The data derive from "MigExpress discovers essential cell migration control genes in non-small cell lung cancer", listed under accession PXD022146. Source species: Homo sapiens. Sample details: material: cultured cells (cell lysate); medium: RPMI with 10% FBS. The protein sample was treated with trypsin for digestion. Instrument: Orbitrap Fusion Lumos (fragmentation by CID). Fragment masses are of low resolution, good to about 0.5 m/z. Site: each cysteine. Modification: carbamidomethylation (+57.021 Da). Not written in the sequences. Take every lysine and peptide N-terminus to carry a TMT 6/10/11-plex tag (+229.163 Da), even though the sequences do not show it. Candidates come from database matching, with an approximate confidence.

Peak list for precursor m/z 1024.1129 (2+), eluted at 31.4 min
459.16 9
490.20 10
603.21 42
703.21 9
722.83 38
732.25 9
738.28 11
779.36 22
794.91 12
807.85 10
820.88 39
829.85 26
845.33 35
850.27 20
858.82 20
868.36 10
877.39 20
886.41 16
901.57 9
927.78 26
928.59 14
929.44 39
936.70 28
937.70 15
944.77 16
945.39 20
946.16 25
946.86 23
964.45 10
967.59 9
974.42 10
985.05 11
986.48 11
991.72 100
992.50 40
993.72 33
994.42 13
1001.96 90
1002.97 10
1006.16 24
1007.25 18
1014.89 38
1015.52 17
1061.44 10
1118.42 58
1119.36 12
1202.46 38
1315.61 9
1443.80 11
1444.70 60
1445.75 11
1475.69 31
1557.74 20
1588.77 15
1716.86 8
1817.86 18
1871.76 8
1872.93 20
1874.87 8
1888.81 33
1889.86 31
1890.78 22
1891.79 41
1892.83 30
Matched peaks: {"490.20": "y4", "603.21": "y5 +I", "732.25": "y6 +E", "845.33": "y7 +L", "974.42": "y8 +E", "1061.44": "y9 +S", "1118.42": "y10 +G", "1475.69": "y11 +K", "738.28": "y11++", "1588.77": "y12 +L", "794.91": "y12++", "1716.86": "y13 +Q", "858.82": "y13++", "459.16": "b2 +TQ", "929.44": "b4 +LK", "986.48": "b5 +G", "1202.46": "b7 +SE", "1315.61": "b8 +L", "1444.70": "b9 +E", "722.83": "b9++", "1557.74": "b10 +I", "779.36": "b10++", "829.85": "b11++ +T", "886.41": "b12++ +L", "1872.93": "b13 +T", "1014.89": "precursor-H2O++", "1119.36": "y10 13C", "1445.75": "b9 13C"}
Rank 1: TQLKGSELEITLTR - 99%
Molecular formula: C84[13C]8H161N21[15N]2O28; Theoretical neutral mass: 2046.2090 Da; Mass error: +1.1 ppm; Cleavages seen: 13 of 13; Organism: Homo sapiens; Observed mass: 2046.211 Da; Residues whose order the peaks leave open: none